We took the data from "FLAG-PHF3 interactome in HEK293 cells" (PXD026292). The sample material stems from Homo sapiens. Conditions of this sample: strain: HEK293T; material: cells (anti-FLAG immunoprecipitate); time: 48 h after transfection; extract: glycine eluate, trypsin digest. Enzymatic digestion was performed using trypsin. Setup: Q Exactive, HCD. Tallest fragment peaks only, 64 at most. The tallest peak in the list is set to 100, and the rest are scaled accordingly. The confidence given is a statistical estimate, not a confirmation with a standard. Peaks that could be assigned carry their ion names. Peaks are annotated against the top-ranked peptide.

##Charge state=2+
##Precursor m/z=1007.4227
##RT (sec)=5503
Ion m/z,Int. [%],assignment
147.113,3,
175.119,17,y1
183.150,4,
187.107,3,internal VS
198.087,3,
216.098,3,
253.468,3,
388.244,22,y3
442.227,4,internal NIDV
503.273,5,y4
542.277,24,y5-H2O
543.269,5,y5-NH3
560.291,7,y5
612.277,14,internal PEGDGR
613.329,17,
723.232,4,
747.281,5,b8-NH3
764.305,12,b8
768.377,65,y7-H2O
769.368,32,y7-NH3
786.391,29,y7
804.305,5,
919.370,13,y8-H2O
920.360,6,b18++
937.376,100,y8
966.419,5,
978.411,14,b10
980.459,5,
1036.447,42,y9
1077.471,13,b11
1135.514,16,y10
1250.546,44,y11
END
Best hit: GVSGSC[Methylthio]NIDVVC[Trioxidation]PEGDGRR (prob. 90%)
PTMs: methylthio (MMTS) blocking on C6 and trioxidation on C12 | Mass error: -2.1 ppm | Share of listed intensity explained: 90% | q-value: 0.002 | Protein match: Protease 1 (P15636) | Species: Achromobacter lyticus | Residues the ladder does not order: G1-I8, P13-E14, G17-R18